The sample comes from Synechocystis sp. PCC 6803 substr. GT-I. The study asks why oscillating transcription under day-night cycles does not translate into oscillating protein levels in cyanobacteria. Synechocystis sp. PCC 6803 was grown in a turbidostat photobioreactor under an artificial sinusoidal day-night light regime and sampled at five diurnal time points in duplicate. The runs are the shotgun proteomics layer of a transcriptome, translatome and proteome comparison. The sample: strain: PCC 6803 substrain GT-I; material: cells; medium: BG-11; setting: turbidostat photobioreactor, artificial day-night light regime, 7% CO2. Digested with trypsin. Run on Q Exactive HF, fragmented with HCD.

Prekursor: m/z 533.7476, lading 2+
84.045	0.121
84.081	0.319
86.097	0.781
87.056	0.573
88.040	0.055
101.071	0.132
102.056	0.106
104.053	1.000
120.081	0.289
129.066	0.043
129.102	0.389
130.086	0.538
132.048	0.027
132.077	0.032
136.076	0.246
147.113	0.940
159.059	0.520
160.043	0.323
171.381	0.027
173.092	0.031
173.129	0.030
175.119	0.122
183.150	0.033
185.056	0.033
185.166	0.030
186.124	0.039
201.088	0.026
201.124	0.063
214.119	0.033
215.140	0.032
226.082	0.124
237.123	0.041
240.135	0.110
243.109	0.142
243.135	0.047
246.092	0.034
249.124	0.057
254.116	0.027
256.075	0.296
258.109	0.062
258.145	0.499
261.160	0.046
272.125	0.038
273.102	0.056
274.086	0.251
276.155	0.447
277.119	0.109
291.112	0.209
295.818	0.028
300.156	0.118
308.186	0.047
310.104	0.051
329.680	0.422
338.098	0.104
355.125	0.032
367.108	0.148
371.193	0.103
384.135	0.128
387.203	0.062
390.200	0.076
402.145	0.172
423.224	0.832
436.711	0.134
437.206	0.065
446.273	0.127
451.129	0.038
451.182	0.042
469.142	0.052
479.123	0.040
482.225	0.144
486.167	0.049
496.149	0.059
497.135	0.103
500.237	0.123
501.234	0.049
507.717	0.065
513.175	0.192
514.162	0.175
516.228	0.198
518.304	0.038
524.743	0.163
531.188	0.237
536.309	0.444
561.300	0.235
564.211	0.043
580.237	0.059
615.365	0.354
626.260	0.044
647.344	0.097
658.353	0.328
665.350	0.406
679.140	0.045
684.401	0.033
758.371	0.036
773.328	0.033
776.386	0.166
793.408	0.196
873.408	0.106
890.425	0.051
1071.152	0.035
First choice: (fo)-MNQEIFEK
Match probability: 80%
Other contenders: anything else, 20%
Observed mass: 1065.481 Da
Peak labels: 147.113 [y1+ +K], 276.155 [y2+ +E], 423.224 [y3+ +F], 536.309 [y4+ +I], 665.350 [y5+ +E], 793.408 [y6+ +Q], 160.043 [b1+ +(fo)-M], 274.086 [b2+ +N], 402.145 [b3+ +Q], 531.188 [b4+ +E], 129.102 [y1-H2O+], 130.086 [y1-NH3+], 258.145 [y2-H2O+], 647.344 [y5-H2O+], 776.386 [y6-NH3+], 890.425 [y7-NH3+], 256.075 [b2-H2O+], 384.135 [b3-H2O+], 513.175 [b4-H2O+], 514.162 [b4-NH3+], 626.260 [b5-H2O+], 773.328 [b6-H2O+], 132.048 [a1+], 246.092 [a2+], 524.743 [precursor-H2O++], 215.140 [int(EI-CO)], 243.109 [int(NQ)], 243.135 [int(EI)], 249.124 [int(FE-CO)], 258.109 [int(QE)], 261.160 [int(IF)], 277.119 [int(FE)], 371.193 [int(QEI)], 390.200 [int(EIF)], 84.045 [immonium E-H2O], 84.081 [immonium K-NH3], 86.097 [immonium L/I], 87.056 [immonium N], 101.071 [immonium Q], 102.056 [immonium E], 104.053 [immonium M], 120.081 [immonium F]